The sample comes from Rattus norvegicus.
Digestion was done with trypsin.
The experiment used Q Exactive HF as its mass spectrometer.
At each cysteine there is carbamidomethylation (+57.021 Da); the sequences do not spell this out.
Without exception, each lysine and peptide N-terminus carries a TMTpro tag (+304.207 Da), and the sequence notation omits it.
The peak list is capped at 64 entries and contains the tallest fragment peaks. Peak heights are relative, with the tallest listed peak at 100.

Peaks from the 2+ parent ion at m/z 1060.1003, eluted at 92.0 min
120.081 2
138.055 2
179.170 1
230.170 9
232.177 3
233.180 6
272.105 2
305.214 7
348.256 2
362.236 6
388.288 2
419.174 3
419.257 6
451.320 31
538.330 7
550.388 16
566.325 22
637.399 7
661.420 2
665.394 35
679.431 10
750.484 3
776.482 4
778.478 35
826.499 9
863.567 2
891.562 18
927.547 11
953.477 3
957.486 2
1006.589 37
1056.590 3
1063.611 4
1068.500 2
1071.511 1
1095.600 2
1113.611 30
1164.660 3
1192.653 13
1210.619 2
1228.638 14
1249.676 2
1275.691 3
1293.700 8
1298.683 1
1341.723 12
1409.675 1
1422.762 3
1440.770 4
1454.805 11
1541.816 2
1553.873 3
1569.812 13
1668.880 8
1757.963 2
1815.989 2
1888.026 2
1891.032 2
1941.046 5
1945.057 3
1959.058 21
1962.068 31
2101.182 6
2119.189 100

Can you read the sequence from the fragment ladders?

Precursor neutral mass is 2118.186 Da (m/z 1060.1003, charge state 2+).

y series, reading in from the C-terminus, initial value water plus a proton (19.018):
y1 451.320: +432.302 = K(+304.21)
y2 550.388: +99.068 = V
y3 679.431: +129.043 = E
y4 826.499: +147.068 = F
y5 927.547: +101.048 = T
y6 1056.590: +129.043 = E
y7 1113.611: +57.021 = G
y8 1228.638: +115.027 = D
y9 1341.723: +113.085 = L/I
y10 1454.805: +113.082 = L/I
y11 1553.873: +99.068 = V
y13 1757.963: +204.090 = tentatively F + G, order unknown
Remainder from the last y ion to MH+: 361.23 = G with the terminal +304.21

The b series is read from the N-terminus and starts from a proton (1.007):
b1 362.236: +361.229 = G with the terminal +304.21
b2 419.257: +57.021 = G
b3 566.325: +147.068 = F
b4 665.394: +99.069 = V
b5 778.478: +113.084 = L/I
b6 891.562: +113.084 = L/I
b7 1006.589: +115.027 = D
b8 1063.611: +57.022 = G
b9 1192.653: +129.042 = E
b10 1293.700: +101.047 = T
b11 1440.770: +147.070 = F
b12 1569.812: +129.042 = E
b13 1668.880: +99.068 = V
Last b -> MH+ - H2O (whole peptide): 432.30 = K(+304.21)

We match the spectrum to GGFVLLDGETFEVK, calculated mass 2118.186 Da. Note that the steps do not separate L from I.

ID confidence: 99%
Fragment matches: Imm-F = 120.081 | whole tag = 305.214 | b1+ = 362.236 | b2+ = 419.257 | y1+ = 451.320 | a3+ = 538.330 | y2+ = 550.388 | b3+ = 566.325 | a4+ = 637.399 | y3-H2O+ = 661.420 | b4+ = 665.394 | y3+ = 679.431 | a5+ = 750.484 | b5+ = 778.478 | y4+ = 826.499 | a6+ = 863.567 | b6+ = 891.562 | y5+ = 927.547 | b7+ = 1006.589 | y6+ = 1056.590 | b8+ = 1063.611 | y7-H2O+ = 1095.600 | y7+ = 1113.611 | a9+ = 1164.660 | b9+ = 1192.653 | y8-H2O+ = 1210.619 | y8+ = 1228.638 | b10-H2O+ = 1275.691 | b10+ = 1293.700 | y9+ = 1341.723 | b11-H2O+ = 1422.762 | b11+ = 1440.770 | y10+ = 1454.805 | a12+ = 1541.816 | y11+ = 1553.873 | b12+ = 1569.812 | b13+ = 1668.880 | y13+ = 1757.963 | parent+ = 2119.189